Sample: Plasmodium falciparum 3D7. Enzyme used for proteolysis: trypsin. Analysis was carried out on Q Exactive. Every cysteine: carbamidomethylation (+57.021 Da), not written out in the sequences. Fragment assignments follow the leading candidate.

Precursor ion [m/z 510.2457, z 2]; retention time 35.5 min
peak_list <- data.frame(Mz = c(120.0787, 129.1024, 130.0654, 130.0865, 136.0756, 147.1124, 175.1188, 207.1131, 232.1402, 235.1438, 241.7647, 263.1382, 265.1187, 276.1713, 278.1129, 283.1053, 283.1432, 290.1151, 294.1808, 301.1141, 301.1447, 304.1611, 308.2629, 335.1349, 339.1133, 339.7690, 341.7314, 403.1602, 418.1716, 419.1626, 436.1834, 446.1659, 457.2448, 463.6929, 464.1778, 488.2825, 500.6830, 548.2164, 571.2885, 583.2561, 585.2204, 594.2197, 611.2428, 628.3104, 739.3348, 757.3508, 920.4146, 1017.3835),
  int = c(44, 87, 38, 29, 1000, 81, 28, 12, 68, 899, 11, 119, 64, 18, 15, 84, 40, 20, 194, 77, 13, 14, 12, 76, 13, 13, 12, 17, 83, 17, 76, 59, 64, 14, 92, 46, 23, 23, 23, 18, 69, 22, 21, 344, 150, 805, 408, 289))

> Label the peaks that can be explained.
Y immonium at 136.0756, a2 at 235.1438, y6 at 757.3508, y7 at 920.4146, y5 at 628.3104, y2 at 294.1808, y6-H2O at 739.3348, b2 at 263.1382, internal YEGN at 464.1778, y1-H2O at 129.1024, internal EGN-H2O at 283.1053, y1 at 147.1124, internal EGN at 301.1141, internal GNY at 335.1349, y3 at 457.2448, F immonium at 120.0787, y1-NH3 at 130.0865, y4 at 571.2885, y2-H2O at 276.1713, internal NY at 278.1129

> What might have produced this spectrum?
  VYEGNYFK - high, 99%

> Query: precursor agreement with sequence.
Theoretical m/z 510.2453; mass error +0.8 ppm.